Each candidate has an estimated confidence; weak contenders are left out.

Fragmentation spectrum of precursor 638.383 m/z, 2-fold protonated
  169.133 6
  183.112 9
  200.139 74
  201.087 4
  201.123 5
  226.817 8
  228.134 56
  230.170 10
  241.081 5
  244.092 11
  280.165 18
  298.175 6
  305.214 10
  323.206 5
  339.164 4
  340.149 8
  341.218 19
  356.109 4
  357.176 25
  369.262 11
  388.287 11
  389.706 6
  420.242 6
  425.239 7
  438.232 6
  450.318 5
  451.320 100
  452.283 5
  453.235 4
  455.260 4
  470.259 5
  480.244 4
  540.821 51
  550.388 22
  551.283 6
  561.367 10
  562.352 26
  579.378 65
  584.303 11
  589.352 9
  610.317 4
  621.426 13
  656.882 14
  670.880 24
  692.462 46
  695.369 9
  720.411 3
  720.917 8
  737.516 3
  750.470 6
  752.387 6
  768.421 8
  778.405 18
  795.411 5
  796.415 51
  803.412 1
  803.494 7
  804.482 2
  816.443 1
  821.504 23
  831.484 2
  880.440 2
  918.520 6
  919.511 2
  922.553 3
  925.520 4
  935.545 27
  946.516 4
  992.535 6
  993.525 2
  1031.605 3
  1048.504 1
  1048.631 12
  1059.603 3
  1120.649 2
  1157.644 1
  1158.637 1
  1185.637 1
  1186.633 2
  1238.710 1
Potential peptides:
1. NILNELQK(+304.21) [near certain]
Modifications: a TMTpro tag on K8; Calculated mass: 1274.7519 Da; Share of listed intensity explained: 56%; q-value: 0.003; Measured neutral mass: 1274.751 Da; Residues whose order the peaks leave open: N1-I2
Annotation: 451.320 is y1 | 579.378 is y2 | 692.462 is y3 | 821.504 is y4 | 935.545 is y5 | 1048.631 is y6 | 228.134 is b2 | 341.218 is b3 | 455.260 is b4 | 584.303 is b5 | 561.367 is y2-18 | 562.352 is y2-17 | 803.494 is y4-18 | 804.482 is y4-17 | 918.520 is y5-17 | 1031.605 is y6-17 | 323.206 is b3-18 | 438.232 is b4-17 | 200.139 is a2 | 244.092 is internal NE | 339.164 is internal LNE-18 | 357.176 is internal LNE | 470.259 is internal ILNE | 305.214 is intact tag

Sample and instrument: Digestion: trypsin. Spectra from Orbitrap Fusion Lumos.